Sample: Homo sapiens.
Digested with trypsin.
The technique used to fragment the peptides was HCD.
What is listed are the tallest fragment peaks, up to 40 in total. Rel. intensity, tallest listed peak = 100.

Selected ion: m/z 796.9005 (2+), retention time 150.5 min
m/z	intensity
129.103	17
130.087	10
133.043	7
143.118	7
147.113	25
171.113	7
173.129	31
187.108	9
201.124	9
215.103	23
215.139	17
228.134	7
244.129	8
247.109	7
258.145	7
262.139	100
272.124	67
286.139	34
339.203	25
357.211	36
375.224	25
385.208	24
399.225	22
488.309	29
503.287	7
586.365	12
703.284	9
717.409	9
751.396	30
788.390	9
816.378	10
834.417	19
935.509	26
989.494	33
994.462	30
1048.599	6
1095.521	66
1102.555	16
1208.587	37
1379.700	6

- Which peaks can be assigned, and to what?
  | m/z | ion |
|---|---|
| 147.113 | y1 +K |
| 262.139 | y2 +N[+0.9840] |
| 375.224 | y3 +I |
| 488.309 | y4 +L |
| 994.462 | y8 |
| 1095.521 | y9 +T |
| 215.103 | b2 +VD |
| 272.124 | b3 +G |
| 385.208 | b4 +L |
| 129.103 | y1-H2O |
| 130.087 | y1-NH3 |
| 357.211 | y3-H2O |
| 187.108 | a2 |
| 244.129 | a3 |
| 788.390 | precursor-NH3^2 |
| 143.118 | int(GL-CO) |
| 171.113 | int(GL) |
| 215.139 | int(LT) |
| 286.139 | int(DGL) |
| 399.225 | int(DGLL) |
| 133.043 | Imm-C(cam) |

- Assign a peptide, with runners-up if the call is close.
  VDGLLTC[+57.0215]C[+57.0215]SVLIN[+0.9840]K - 0.90

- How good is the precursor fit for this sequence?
  Calculated m/z: 796.9048; error: -5.3 ppm.